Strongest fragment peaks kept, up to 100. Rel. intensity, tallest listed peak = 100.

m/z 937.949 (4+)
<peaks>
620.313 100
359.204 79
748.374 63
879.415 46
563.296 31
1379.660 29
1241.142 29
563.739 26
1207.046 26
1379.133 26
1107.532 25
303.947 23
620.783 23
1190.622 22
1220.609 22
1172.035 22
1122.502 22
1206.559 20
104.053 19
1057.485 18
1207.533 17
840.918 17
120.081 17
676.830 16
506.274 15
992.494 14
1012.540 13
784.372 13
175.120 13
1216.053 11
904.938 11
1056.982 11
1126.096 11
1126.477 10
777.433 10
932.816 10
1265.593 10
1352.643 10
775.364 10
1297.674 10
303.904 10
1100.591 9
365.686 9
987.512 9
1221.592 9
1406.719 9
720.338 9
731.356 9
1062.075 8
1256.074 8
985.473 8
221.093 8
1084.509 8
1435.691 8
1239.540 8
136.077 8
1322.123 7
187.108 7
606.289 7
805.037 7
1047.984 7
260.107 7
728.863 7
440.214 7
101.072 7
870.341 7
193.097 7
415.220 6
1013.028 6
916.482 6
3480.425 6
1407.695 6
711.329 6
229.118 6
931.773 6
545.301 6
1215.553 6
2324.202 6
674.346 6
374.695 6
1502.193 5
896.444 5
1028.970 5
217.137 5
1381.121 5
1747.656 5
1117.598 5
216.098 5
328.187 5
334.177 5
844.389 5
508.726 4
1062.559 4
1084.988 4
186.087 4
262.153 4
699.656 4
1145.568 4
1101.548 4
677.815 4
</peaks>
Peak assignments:
  175.120 y1
  262.153 y2
  359.204 y3
  506.274 y4
  563.296 y5
  620.313 y6
  748.374 y7
  374.695 y7^2
  879.415 y8
  440.214 y8^2
  992.494 y9
  1107.532 y10
  1220.609 y11
  1406.719 y13
  1206.559 y33^3
  870.341 b7
  1126.477 b10
  563.739 b10^2
  1239.540 b11
  1352.643 b12
  676.830 b12^2
  720.338 b13^2
  784.372 b14^2
  840.918 b15^2
  904.938 b16^2
  1056.982 b19^2
  1122.502 b20^2
  1172.035 b21^2
  1215.553 b22^2
  1379.133 b25^2
  1435.691 b26^2
  731.356 y7-17
  365.686 y7-18^2
  711.329 b13-18^2
  775.364 b14-18^2
  896.444 b16-17^2
  1047.984 b19-18^2
  1207.046 b22-17^2
  1256.074 b23-18^2
  186.087 int QG
  187.108 int VS
  216.098 int SQ
  229.118 int LD
  260.107 int MQ
  328.187 int VLD
  415.220 int SVLD
  101.072 imm(Q)
  104.053 imm(M)
  120.081 imm(F)
  1057.485 b19^2 M+1
  1216.053 b22^2 M+1
Possible sequences:
1. MTSHHFEGAQILSQLQC[Carbamidomethyl]SGMVSVLDLMQGGFPSR (high)
Modified residues: carbamidomethylation on C17
Matched intensity: 66%
Bond coverage: 24 of 33
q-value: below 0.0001
Protein's organism: Mus musculus
Order not fixed by the main ion series: T2-E7, G8-Q10, C17-G19

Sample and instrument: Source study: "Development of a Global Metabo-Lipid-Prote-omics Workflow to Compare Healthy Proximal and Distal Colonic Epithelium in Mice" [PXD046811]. In terms of species, the sample is from Mus musculus. MTBE/MeOH/NH4Cl extraction; protein pellet lysed in urea, reduced, alkylated, trypsin digested, C18 desalted; nanoLC Q Exactive HF-X, DDA, positive mode. Sample conditions: genotype: wild type; health: healthy. The peptides result from digestion with trypsin. Instrument and fragmentation method: Q Exactive HF-X, HCD.